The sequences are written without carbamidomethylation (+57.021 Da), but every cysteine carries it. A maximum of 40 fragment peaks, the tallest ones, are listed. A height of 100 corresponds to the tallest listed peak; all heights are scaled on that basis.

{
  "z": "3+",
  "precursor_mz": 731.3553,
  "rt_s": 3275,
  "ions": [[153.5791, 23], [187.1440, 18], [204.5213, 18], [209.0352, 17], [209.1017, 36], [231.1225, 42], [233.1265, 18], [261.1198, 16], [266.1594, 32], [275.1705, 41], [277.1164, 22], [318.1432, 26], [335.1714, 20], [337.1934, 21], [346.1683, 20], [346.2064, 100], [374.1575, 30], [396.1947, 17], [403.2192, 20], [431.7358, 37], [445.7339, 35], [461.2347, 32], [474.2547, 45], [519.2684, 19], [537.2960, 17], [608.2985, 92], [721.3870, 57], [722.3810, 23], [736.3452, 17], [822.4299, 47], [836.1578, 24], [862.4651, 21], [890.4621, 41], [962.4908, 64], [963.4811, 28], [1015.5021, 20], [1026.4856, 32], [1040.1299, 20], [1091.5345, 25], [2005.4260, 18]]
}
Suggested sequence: KHHAPYGVFEGM[+15.9949]TIFDAGAK
Probability: 0.99
Chemical formula: C100H146N26O28S | Calculated mass: 2191.0521 Da | Precursor error: -3.6 ppm | Share of listed intensity explained: 69% | Bonds covered: 13 of 19 | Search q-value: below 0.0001
Assigned peaks: HA internal = 209.10, y5++ = 231.12, b2 = 266.16, y3 = 275.17, FE internal = 277.12, PYG internal = 318.14, y4 = 346.21, b7++ = 396.19, b3 = 403.22, b8++ = 445.73, y5 = 461.23, b4 = 474.25, b9++ = 519.27, y6 = 608.30, y7 = 721.39, b13++ = 736.35, y8 = 822.43, a8 = 862.47, b8 = 890.46, y10-CH4SO = 962.49, y10 = 1026.49, y11-CH4SO = 1091.53

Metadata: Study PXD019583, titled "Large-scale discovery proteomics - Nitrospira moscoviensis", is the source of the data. Organism: Nitrospira moscoviensis. The digest was prepared with trypsin. Data acquired on Q Exactive.